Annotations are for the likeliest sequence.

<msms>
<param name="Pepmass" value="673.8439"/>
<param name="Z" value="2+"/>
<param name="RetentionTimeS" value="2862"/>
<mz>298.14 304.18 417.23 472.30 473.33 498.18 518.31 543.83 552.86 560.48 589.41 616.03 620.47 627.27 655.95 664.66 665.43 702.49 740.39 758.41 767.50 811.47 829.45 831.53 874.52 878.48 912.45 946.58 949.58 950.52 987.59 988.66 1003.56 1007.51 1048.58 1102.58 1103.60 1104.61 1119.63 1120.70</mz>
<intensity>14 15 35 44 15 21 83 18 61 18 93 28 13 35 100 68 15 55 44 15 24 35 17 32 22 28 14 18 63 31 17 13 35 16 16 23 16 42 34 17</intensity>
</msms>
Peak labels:
y2	304.18
y3	417.23
b5-H2O	498.18
y4	518.31
y10-H2O++	543.83
y10++	552.86
y5	589.41
b6-H2O	627.27
precursor-H2O++	664.66
y6	702.49
b7-H2O	740.39
b7	758.41
b8-H2O	811.47
b8	829.45
y7	831.53
b9-H2O	912.45
y8	946.58
y9	1003.56
y10	1104.61
Plausible peptides:
1. ELTGDELATLER (prob. 0.99)
Elemental formula: C56H95N15O23
Error: +0.5 ppm
Share of listed intensity explained: 57%
Cleavages seen: 9 of 11
Precursor neutral mass: 1345.673 Da
Stretches of unproven order: E1-L2, E11-R12

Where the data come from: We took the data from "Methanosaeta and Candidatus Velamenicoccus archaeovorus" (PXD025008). The sample: run type: fraction series; organism: Methanosaeta and Candidatus Velamenicoccus archaeovorus (enrichment culture); material: cells; medium: methanogenic medium with limonene as carbon source; fraction: gel slice 01. Proteins were subjected to digestion with trypsin. Recorded with CID fragmentation (instrument: LTQ Orbitrap Velos). Expect fragment mass errors of up to 0.5 m/z.